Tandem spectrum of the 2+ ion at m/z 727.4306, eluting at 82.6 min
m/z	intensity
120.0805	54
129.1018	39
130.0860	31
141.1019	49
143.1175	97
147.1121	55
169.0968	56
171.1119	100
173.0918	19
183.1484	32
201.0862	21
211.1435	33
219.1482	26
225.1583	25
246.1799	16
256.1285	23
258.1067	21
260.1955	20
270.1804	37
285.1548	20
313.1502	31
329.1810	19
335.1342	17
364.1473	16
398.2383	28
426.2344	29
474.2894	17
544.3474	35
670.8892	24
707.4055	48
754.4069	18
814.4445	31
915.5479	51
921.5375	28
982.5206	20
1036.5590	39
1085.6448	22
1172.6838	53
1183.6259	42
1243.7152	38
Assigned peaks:
- 147.1121: y1
- 246.1799: y2
- 474.2894: y4
- 915.5479: y8
- 1085.6448: y10
- 1172.6838: y11
- 1243.7152: y12
- 670.8892: y13²⁺
- 211.1435: b2
- 426.2344: b5
- 754.4069: b8
- 129.1018: y1-H2O
- 130.0860: y1-NH3
- 183.1484: a2
- 398.2383: a5
- 256.1285: int. PAS
- 313.1502: int. PASG
- 329.1810: int. ISQ
Candidates, best first:
1. IPASGISQILDLVK, high, 99%
PTMs: none; Elemental formula: C66H116N16O20; Monoisotopic mass: 1452.8552 Da; Mass error: -5.9 ppm; Explained intensity: 40%; Cleavages seen: 10 of 13; From protein: DNA primase large subunit (Prim2, P33610); Location: 403-416; Order not shown by the fragments: S7-Q8, D11-L12

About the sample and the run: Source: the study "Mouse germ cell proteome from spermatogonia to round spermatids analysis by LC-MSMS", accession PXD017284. Organism(s): Mus musculus. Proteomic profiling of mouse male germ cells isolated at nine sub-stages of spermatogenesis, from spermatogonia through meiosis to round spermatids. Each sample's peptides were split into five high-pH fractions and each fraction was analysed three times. Sample details: material: male germ cells; fraction: fraction 5. The digesting enzyme was trypsin. Fragmentation: HCD; instrument: Q Exactive HF.